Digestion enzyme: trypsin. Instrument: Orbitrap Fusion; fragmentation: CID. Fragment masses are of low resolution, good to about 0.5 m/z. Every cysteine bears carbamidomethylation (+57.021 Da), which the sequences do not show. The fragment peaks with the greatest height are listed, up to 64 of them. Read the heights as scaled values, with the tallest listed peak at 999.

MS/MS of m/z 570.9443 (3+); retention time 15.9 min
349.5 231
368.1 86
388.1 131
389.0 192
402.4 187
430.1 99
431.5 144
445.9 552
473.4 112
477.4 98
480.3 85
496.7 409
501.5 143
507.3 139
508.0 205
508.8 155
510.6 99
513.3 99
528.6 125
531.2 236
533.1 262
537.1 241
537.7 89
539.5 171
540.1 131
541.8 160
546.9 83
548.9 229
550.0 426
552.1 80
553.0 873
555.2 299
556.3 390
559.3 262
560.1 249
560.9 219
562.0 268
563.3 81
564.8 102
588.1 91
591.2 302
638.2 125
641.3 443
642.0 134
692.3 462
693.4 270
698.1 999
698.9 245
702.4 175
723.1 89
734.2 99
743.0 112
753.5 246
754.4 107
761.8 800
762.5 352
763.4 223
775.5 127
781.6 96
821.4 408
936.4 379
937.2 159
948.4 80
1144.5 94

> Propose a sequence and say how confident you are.
1. STKLHAHDETNQCR(+14.02) | high, 90%

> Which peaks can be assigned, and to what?
y(11)(2+): 698.1
b(13)(2+) or y(12)(2+): 761.8
b(8)(2+): 445.9
y(5): 692.3
y(10)(2+): 641.3
y(6): 821.4
y(7): 936.4
y(4): 591.2
y(5) M+1: 693.4
b(9)-H2O(2+): 501.5
b(7): 775.5
b(9)(2+): 510.6
y(3): 477.4
y(9): 1144.5

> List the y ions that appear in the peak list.
y3, y4, y5, y6, y7, y9, y10 and y11.

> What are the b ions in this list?
b7, b8 and b9.

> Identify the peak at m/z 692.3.
The peak at m/z 692.3 is y(5): the last 5 residues (TNQCR), charge 1+.